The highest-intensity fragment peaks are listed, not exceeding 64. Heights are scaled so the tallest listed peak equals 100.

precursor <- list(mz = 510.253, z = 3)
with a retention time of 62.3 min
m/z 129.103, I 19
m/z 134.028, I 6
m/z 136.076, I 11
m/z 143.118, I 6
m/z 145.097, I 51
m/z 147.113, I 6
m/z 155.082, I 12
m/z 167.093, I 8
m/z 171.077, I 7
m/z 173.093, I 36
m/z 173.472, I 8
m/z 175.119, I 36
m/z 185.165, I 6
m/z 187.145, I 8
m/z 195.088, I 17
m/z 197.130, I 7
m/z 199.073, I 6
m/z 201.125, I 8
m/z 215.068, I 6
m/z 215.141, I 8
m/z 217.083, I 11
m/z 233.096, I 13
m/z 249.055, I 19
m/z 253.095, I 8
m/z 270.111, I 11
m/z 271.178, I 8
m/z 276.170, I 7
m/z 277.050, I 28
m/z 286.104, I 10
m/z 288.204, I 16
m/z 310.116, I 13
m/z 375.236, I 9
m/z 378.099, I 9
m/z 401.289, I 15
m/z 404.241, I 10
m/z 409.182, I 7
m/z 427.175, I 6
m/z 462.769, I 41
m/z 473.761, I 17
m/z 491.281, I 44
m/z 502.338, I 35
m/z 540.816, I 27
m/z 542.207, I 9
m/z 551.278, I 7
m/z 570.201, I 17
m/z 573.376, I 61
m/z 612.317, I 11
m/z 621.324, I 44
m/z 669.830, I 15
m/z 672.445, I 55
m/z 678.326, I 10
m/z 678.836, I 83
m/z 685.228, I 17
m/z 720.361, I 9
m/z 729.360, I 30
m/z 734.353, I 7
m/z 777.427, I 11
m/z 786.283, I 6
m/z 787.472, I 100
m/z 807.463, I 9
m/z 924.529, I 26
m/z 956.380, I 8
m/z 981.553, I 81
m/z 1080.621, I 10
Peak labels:
175.12: y1 +R
288.20: y2 +L
401.29: y3 +L
502.34: y4 +T
573.38: y5 +A
672.45: y6 +V
787.47: y7 +D
924.53: y8 +H
462.77: y8^2+
981.55: y9 +G
491.28: y9^2+
1080.62: y10 +V
540.82: y10^2+
621.32: y11^2+ +C[Carboxymethyl]
678.84: y12^2+ +D
729.36: y13^2+ +T
173.09: b2 +AT
956.38: b9
271.18: y2-NH3
612.32: y11-H2O^2+
669.83: y12-H2O^2+
720.36: y13-H2O^2+
155.08: b2-H2O
270.11: b3-H2O
145.10: a2
167.09: internal-GH-CO
187.15: internal-TL-CO
195.09: internal-GH
197.13: internal-TL-H2O
199.07: internal-TD-H2O
215.14: internal-TL
217.08: internal-TD
249.06: internal-DC[Carboxymethyl]-CO
253.10: internal-HD
277.05: internal-DC[Carboxymethyl]
310.12: internal-GHD
378.10: internal-TDC[Carboxymethyl]
409.18: internal-VGHD
Suggested sequence: ATDC[Carboxymethyl]VGHDVATLLR
Estimated confidence: 0.99
Molecular formula: C63H105N19O23S
Calculated mass: 1527.7351 Da
Cleavages seen: 13 of 13
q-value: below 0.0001
Taxon: Mus musculus
Measured neutral mass: 1527.737 Da
Stretches of unproven order: none

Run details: The biological source of the sample is Mus musculus. Sample details: material: CD4+ T cells. Digestion of the proteins employed trypsin. Analysis was carried out on Orbitrap Fusion.